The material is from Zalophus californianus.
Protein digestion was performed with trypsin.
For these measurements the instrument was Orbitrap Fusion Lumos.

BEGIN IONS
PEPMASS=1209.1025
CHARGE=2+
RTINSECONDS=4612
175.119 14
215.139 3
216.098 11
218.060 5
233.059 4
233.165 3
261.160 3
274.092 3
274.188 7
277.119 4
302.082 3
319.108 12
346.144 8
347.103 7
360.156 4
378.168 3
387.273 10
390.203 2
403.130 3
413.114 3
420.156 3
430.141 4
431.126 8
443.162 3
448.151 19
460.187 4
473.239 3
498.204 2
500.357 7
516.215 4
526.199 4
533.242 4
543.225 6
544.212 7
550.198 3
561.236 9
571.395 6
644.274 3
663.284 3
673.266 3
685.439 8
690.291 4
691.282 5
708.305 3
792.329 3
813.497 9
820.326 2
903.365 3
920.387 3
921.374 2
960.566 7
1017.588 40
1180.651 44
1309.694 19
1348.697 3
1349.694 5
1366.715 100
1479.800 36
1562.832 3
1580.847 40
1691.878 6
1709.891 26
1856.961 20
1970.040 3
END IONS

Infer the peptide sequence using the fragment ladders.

The precursor at m/z 1209.1025 with charge 2+ has a neutral mass of 2416.190 Da.

y series, reading in from the C-terminus, initial value water plus a proton (19.018):
y1 175.119: +156.101 = R
y2 274.188: +99.069 = V
y3 387.273: +113.085 = L/I
y4 500.357: +113.084 = L/I
y5 571.395: +71.038 = A
y6 685.439: +114.044 = N
y7 813.497: +128.058 = Q
y8 960.566: +147.069 = F
y9 1017.588: +57.022 = G
y10 1180.651: +163.063 = Y
y11 1309.694: +129.043 = E
y12 1366.715: +57.021 = G
y13 1479.800: +113.085 = L/I
y14 1580.847: +101.047 = T
y15 1709.891: +129.044 = E
y16 1856.961: +147.070 = F
y17 1970.040: +113.079 = L/I
From the last y ion up to MH+: 447.16 = residues left unassigned

In the b series, reading runs from the N-terminus and begins at a proton (1.007):
b2 216.098: +215.091 = a gap, perhaps N + T, or Q + S
b3 319.108: +103.010 = C
b4 448.151: +129.043 = E
b5 561.236: +113.085 = L/I
b6 708.305: +147.069 = F

Together the steps give <215.091>CELFETLGEYGFQNALLVR, with each open stretch written as its mass. I and L are not distinguished.

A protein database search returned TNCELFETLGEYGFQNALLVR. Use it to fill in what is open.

215.091 Da is TN, whose residues add up to 215.091.
Whole peptide: calculated 2416.173 Da, measured 2416.190.

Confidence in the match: 0.99
Assignments: 175.119 = y1+, 274.188 = y2+, 387.273 = y3+, 500.357 = y4+, 571.395 = y5+, 685.439 = y6+, 813.497 = y7+, 960.566 = y8+, 1017.588 = y9+, 1180.651 = y10+, 1309.694 = y11+, 1366.715 = y12+, 1479.800 = y13+, 1580.847 = y14+, 1709.891 = y15+, 1856.961 = y16+, 1970.040 = y17+, 216.098 = b2+, 319.108 = b3+, 448.151 = b4+, 561.236 = b5+, 708.305 = b6+, 1348.697 = y12-H2O+, 1349.694 = y12-NH3+, 1562.832 = y14-H2O+, 1691.878 = y15-H2O+, 302.082 = b3-NH3+, 430.141 = b4-H2O+, 431.126 = b4-NH3+, 543.225 = b5-H2O+, 544.212 = b5-NH3+, 690.291 = b6-H2O+, 691.282 = b6-NH3+, 820.326 = b7-NH3+, 920.387 = b8-H2O+, 921.374 = b8-NH3+, 420.156 = a4+, 533.242 = a5+, 215.139 = internal TL, 218.060 = internal NC, 233.059 = internal CE, 233.165 = internal LF-CO, 261.160 = internal LF, 277.119 = internal FE, 346.144 = internal CEL, 347.103 = internal NCE, 360.156 = internal FET-H2O, 378.168 = internal FET, 390.203 = internal ELF, 460.187 = internal NCEL